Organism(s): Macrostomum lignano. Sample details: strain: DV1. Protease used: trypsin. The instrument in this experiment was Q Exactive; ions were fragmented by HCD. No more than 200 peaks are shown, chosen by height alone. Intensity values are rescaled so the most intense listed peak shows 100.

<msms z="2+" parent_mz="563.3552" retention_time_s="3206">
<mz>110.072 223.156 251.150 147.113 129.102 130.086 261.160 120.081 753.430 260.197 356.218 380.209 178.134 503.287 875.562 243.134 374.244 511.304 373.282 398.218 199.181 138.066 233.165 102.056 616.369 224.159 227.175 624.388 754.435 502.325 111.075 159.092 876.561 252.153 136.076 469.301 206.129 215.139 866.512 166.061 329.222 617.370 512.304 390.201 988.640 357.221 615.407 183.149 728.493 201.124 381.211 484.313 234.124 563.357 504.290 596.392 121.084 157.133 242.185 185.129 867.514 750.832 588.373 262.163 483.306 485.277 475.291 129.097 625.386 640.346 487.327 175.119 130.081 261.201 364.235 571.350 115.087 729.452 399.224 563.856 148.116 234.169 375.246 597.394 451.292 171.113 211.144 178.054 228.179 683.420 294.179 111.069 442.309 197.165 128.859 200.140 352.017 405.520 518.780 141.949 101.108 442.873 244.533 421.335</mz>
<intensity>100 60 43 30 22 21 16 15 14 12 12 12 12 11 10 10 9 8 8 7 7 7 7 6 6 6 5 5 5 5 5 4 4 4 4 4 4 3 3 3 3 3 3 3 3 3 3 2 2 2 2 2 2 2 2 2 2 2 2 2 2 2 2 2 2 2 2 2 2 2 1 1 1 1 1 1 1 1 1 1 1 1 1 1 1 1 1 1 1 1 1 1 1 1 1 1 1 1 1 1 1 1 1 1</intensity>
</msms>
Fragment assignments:
147.113	y1+
260.197	y2+
373.282	y3+
502.325	y4+
615.407	y5+
728.493	y6+
875.562	y7+
988.640	y8+
251.150	b2+
398.218	b3+
511.304	b4+
624.388	b5+
753.430	b6+
866.512	b7+
129.102	y1-H2O+
130.086	y1-NH3+
242.185	y2-H2O+
484.313	y4-H2O+
380.209	b3-H2O+
223.156	a2+
483.306	a4+
596.392	a5+
563.357	prec++
199.181	int LI-CO
215.139	int IE-CO
227.175	int LI
233.165	int LF-CO
243.134	int IE
261.160	int LF
356.218	int LIE
374.244	int LFL
469.301	int LIEL
487.327	int LFLI
503.287	int FLIE
101.108	K immonium
102.056	E immonium
110.072	H immonium
120.081	F immonium
111.075	H immonium isotope
121.084	F immonium isotope
148.116	y1+ isotope
224.159	a2+ isotope
228.179	int LI isotope
234.169	int LF-CO isotope
252.153	b2+ isotope
261.201	y2+ isotope
262.163	int LF isotope
357.221	int LIE isotope
375.246	int LFL isotope
381.211	b3-H2O+ isotope
399.224	b3+ isotope
504.290	int FLIE isotope
512.304	b4+ isotope
563.856	prec++ isotope
597.394	a5+ isotope
625.386	b5+ isotope
754.435	b6+ isotope
867.514	b7+ isotope
876.561	y7+ isotope
First choice: HLFLIELLK
Certainty: 99%
Calculated monoisotopic mass: 1124.6958 Da | Share of listed intensity explained: 85% | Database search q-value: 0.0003 | Order taken from the database: none